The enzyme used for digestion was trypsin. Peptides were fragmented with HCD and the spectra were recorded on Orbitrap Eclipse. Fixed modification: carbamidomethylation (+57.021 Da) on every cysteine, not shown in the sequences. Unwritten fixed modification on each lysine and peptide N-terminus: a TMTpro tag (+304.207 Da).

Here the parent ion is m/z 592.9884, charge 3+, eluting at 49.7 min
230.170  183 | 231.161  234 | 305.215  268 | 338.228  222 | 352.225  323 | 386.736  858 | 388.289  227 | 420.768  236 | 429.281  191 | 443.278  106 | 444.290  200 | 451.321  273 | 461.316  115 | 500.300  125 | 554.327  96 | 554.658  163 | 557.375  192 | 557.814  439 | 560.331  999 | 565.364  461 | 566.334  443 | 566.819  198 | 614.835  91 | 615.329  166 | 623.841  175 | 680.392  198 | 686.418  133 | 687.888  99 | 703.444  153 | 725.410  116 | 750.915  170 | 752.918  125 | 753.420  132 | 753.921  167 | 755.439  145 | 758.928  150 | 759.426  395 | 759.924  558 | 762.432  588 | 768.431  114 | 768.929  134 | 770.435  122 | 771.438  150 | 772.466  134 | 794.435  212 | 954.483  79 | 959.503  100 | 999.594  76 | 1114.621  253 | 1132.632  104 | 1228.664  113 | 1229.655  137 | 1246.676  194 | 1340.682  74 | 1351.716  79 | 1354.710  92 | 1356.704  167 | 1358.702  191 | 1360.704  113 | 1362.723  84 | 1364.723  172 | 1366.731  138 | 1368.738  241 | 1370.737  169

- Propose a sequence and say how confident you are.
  {"RIES[Phospho]INDNK": "99%"}

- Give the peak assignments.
  b1++: 231.161
whole tag: 305.215
b3++: 352.225
b4-H3PO4++: 386.736
b5-H3PO4++: 443.278
y1+: 451.321
b1+: 461.316
b6-H3PO4++: 500.300
b2-NH3+: 557.375
b7-H3PO4++: 557.814
parent-H3PO4+++: 560.331
y2+: 565.364
b8-H3PO4++: 614.835
y3+: 680.392
b3-NH3+: 686.418
b3+: 703.444
b4-H3PO4+: 772.466
y4+: 794.435
b6-H3PO4+: 999.594
b7-H3PO4+: 1114.621
b8-H3PO4+: 1228.664

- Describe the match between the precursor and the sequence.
  The theoretical value, m/z 592.9882, yields a relative error of +0.3 ppm.